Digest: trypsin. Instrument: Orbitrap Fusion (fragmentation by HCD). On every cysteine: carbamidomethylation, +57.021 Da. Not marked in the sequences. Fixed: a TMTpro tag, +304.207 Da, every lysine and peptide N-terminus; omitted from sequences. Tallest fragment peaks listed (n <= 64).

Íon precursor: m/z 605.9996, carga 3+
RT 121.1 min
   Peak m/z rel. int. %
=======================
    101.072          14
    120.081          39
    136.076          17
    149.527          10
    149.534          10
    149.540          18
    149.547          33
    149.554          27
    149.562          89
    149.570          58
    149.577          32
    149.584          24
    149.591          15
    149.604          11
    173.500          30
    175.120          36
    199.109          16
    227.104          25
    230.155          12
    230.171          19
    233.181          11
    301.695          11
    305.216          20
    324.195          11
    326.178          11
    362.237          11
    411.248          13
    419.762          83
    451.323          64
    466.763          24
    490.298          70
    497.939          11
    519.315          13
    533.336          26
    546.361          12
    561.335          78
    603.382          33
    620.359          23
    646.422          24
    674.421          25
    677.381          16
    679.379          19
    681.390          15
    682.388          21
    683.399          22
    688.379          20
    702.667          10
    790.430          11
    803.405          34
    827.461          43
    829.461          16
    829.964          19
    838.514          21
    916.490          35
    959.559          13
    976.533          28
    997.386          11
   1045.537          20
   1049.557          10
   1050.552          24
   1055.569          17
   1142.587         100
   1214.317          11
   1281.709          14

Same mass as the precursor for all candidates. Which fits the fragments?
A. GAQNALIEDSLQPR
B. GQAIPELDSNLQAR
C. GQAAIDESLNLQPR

B
b and y ions matched in the spectrum: 3 for A, 10 for B and 5 for C.

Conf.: 0.99
Marked peaks: {"imm Q": 101.072, "y1": 175.120, "whole tag": 305.216, "b1": 362.237, "b2": 490.298, "a3": 533.336, "b3": 561.335, "a4": 646.422, "b4": 674.421, "y6": 688.379, "y7": 803.405, "y8": 916.490, "y9": 1045.537, "y10": 1142.587}